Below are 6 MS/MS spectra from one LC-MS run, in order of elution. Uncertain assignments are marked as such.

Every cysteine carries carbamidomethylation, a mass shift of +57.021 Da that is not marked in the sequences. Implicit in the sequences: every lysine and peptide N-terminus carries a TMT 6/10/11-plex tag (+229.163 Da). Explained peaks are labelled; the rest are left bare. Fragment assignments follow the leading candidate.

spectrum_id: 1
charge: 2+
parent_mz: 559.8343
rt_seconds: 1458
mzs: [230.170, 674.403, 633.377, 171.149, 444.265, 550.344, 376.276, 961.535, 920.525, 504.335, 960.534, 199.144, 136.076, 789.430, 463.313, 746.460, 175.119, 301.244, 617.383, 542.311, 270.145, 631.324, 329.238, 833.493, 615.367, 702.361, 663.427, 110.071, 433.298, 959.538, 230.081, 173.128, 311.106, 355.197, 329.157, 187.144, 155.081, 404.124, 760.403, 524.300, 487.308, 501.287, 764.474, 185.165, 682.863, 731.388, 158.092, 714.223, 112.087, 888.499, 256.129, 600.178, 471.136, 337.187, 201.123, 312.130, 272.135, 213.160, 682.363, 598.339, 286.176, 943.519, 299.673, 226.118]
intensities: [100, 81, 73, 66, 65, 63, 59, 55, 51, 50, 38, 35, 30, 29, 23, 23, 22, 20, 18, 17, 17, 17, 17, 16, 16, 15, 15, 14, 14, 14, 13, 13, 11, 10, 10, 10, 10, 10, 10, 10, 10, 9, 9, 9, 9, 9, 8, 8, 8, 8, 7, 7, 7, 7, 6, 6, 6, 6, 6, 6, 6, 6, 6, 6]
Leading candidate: not identified

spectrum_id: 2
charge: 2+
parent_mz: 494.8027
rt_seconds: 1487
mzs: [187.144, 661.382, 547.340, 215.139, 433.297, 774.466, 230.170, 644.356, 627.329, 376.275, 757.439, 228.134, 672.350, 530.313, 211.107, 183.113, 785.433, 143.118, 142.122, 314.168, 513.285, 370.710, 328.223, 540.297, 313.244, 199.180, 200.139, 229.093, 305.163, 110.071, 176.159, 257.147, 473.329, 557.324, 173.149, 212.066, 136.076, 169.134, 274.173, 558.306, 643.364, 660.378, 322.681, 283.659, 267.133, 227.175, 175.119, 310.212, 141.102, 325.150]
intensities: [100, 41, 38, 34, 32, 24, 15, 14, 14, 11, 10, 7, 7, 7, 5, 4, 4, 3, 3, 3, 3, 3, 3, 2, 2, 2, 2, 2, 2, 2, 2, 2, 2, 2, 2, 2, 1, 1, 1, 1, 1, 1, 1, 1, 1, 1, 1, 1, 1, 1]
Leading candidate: unknown

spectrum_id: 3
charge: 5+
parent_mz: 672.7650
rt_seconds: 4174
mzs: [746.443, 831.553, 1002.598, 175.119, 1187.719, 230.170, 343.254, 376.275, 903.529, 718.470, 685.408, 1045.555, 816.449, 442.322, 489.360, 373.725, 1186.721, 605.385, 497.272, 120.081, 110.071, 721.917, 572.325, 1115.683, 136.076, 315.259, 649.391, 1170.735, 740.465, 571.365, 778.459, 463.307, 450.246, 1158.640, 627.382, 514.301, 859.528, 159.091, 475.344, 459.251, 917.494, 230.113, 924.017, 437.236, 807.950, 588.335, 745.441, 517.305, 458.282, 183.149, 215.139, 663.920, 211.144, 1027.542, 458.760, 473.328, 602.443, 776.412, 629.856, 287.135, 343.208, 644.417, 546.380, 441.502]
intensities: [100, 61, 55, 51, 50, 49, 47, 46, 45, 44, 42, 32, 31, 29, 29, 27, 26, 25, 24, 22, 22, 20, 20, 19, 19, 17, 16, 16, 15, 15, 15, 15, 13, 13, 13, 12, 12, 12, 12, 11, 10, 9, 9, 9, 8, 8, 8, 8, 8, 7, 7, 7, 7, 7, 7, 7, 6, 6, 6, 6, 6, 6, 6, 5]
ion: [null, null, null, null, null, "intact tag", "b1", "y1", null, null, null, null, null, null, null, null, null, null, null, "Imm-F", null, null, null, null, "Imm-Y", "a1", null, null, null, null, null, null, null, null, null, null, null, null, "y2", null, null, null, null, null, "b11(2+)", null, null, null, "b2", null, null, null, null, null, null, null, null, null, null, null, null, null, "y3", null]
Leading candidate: IDGASPLDKVCLIGCGFSTGYGSAVK - low, 60%
Further peaks fit a co-eluting peptide: LVYILPLER (2+), giving y1 175.12, b2 442.32, y4 514.30, b3 605.39, y5 627.38, b4 718.47, y6 740.47, b5 831.55, y7 903.53, y8 1002.60, b8 1170.74

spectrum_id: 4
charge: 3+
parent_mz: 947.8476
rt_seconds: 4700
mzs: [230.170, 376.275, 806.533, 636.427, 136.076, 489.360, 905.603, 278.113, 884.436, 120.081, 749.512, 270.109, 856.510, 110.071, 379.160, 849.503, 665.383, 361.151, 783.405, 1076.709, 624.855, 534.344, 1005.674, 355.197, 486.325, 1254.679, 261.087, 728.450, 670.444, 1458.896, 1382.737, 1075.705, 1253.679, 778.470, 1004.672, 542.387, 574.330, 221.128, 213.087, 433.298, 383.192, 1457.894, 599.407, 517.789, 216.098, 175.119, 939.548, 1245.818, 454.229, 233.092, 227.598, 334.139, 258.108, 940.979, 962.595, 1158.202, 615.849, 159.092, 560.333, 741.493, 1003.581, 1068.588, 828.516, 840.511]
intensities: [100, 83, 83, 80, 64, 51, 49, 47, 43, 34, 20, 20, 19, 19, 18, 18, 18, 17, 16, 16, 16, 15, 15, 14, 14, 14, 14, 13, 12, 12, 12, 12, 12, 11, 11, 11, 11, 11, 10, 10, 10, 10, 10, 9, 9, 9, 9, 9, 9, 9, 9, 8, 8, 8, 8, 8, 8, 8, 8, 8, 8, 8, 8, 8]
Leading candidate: not identified
Some peaks fit a peptide that may have been co-isolated: KADCTITMADSDLLALMTGK (3+), giving y1 376.28, y2 433.30, y3 534.34, y4 665.38, y5 778.47, y6 849.50, y7 962.60

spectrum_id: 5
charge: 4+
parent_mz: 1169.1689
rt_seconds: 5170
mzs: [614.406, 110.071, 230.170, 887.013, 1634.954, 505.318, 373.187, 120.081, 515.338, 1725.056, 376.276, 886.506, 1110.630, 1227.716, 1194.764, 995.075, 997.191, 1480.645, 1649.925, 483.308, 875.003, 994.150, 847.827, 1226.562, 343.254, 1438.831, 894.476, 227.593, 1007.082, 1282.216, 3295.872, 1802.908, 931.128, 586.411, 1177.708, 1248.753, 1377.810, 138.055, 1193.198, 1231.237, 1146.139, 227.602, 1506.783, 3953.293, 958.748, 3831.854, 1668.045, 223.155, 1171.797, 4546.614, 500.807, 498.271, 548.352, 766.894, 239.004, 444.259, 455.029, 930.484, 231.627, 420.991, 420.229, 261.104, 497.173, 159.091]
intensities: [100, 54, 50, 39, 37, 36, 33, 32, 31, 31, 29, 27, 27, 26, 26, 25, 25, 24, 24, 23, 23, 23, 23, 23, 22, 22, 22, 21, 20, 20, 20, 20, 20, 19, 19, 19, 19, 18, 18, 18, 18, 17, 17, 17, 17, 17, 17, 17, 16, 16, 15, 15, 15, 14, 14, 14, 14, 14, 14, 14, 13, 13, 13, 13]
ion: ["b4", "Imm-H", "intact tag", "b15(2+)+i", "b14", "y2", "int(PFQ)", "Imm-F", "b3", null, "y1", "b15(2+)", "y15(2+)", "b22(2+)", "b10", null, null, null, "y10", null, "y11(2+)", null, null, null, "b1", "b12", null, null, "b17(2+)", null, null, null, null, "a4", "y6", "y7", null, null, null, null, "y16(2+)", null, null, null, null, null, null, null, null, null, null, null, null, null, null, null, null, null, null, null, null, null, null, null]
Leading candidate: LTAVPLSALVDEPVHIQVTGLAPFQVVCLQASLKDEK - high, 90%
Theoretical neutral mass: 4672.6486 Da; Bond coverage: 16 of 36; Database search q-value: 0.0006; From protein: Bile acid-CoA:amino acid N-acyltransferase (Baat, Q91X34); Residues: 4-40

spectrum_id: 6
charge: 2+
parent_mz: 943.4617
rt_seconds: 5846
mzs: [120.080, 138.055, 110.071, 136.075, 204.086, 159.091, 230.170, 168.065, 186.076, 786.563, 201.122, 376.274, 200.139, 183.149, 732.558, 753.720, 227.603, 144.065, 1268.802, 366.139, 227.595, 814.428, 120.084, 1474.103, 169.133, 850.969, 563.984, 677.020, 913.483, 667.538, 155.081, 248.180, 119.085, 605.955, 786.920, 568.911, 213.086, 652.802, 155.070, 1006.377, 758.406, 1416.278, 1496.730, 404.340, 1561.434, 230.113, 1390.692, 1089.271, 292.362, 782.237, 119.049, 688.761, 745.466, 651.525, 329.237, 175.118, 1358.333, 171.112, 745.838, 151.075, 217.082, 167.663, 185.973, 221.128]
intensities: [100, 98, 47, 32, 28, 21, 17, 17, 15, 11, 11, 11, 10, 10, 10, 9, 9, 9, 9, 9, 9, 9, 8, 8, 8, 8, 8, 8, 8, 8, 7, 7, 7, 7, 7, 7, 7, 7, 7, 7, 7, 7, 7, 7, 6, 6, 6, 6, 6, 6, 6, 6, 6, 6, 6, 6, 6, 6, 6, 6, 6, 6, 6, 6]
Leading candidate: unknown

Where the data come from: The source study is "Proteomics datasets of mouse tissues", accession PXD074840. Derived from Mus musculus. Conditions of this sample: strain: C57BL/6N; sex: male and female mixed in TMT set. The digestion used trypsin. Acquisition: HCD on Orbitrap Exploris 240.